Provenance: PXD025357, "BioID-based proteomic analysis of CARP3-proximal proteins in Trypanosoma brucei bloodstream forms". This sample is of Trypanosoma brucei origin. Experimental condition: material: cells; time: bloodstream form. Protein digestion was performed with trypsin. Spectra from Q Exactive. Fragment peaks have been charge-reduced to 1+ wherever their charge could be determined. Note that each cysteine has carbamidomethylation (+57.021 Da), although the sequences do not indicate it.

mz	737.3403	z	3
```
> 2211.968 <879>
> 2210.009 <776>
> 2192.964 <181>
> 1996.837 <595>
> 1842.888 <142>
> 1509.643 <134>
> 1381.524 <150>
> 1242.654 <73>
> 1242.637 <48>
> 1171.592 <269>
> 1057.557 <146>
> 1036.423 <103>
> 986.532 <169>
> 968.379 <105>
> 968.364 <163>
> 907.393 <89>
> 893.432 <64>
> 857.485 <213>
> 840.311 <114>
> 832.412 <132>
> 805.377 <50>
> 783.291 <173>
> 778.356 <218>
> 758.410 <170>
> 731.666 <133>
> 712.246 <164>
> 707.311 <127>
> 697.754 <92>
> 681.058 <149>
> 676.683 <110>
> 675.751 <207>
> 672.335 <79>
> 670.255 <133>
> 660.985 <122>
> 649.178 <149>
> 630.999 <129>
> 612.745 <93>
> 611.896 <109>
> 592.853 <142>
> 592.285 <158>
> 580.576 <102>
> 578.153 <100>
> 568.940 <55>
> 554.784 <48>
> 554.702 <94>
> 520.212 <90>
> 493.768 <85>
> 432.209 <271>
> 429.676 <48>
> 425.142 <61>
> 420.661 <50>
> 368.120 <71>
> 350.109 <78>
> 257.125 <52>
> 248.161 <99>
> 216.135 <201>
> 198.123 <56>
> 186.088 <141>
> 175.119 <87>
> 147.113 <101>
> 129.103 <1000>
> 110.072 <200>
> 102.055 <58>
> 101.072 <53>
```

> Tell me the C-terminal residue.
K, lysine.

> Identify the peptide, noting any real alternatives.
1. DDHGSAEAGQANAEVERPQTK (high)

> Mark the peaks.
147.113: y1, 248.161: y2, 758.410: y6, 857.485: y7, 986.532: y8, 493.768: y8 2+, 1057.557: y9, 1171.592: y10, 1242.637: y11, 893.432: y17 2+, 1842.888: y18, 368.120: b3, 425.142: b4, 712.246: b7, 783.291: b8, 840.311: b9, 420.661: b9 2+, 968.364: b10, 520.212: b11 2+, 612.745: b13 2+, 129.103: y1-H2O, 350.109: b3-H2O, 731.666: p-NH3 3+, 2210.009: p, 257.125: int(AGQ), 101.072: immonium Q, 102.055: immonium E, 110.072: immonium H

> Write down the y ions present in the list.
y1, y2, y6, y7, y8, y9, y10, y11, y17 and y18.

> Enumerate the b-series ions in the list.
b3, b4, b7, b8, b9, b10, b11 and b13.

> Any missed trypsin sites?
Zero.